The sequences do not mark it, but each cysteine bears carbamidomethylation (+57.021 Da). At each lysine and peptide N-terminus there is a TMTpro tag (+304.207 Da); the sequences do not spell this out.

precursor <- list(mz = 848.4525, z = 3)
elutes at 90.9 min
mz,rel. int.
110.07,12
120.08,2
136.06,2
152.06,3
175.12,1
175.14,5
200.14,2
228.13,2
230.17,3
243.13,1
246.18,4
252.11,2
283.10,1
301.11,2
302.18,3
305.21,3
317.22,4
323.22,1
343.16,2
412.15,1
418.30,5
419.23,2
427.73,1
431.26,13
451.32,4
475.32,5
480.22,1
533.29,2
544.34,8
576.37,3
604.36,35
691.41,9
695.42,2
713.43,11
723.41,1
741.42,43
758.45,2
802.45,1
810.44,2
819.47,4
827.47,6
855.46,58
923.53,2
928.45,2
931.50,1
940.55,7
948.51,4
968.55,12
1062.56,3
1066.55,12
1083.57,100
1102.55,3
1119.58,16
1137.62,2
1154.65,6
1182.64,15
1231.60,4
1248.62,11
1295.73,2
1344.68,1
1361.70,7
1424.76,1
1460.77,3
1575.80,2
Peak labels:
y6: 1083.57
y6-NH3: 1066.55
b1: 418.30
y1: 451.32
b9: 1460.77
intact tag: 305.21
y4: 810.44
y5: 923.53
b3: 695.42
b12++: 931.50
Rank 1: INYTYMLTRCIQACK
Reliability: strong
Molecular formula: C99[13C]14H185N25[15N]4O30S3; Monoisotopic mass: 2542.3355 Da; Precursor mass error: +0.1 ppm; Protein match: NF-kappa-B-repressing factor (Nkrf, Q8BY02); Protein positions: 197-211; Measured neutral mass: 2542.336 Da; Order taken from the database: N2-Y3, T4-R9, A13-C14

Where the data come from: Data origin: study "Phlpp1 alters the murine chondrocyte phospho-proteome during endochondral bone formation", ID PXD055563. The sample analysed here came from Mus musculus. Sample conditions: material: chondrocytes; extract: phosphopeptide enriched (Fe-NTA); fraction: 08. Enzymatic digestion was performed using trypsin. The instrument in this experiment was Orbitrap Fusion Lumos.